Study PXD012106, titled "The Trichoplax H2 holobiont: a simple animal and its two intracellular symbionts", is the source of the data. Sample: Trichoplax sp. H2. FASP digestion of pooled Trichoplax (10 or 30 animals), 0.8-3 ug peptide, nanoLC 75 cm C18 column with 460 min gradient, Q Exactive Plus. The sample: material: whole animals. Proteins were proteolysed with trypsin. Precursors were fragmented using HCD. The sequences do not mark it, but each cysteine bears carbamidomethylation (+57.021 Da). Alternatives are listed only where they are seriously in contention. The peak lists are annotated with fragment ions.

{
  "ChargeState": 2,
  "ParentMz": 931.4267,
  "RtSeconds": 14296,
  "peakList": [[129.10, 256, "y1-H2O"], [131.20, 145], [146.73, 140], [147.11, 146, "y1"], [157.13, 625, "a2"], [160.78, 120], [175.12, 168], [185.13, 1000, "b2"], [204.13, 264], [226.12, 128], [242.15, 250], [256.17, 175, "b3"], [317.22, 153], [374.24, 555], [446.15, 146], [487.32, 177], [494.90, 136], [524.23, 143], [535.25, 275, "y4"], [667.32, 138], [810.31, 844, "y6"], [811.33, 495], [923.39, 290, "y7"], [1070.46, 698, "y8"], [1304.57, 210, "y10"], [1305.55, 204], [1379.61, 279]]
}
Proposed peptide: LAANSTSFFLCDMQEK (99%)
Modified residues: only the fixed ones
Molecular formula: C80H124N20O27S2
Calculated mass: 1860.8386 Da
Error: +0.1 ppm
Matched intensity: 55%
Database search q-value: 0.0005
Measured neutral mass: 1860.839 Da
Order not shown by the fragments: L1-A2, N4-T6, S7-F8, C11-D12, M13-E15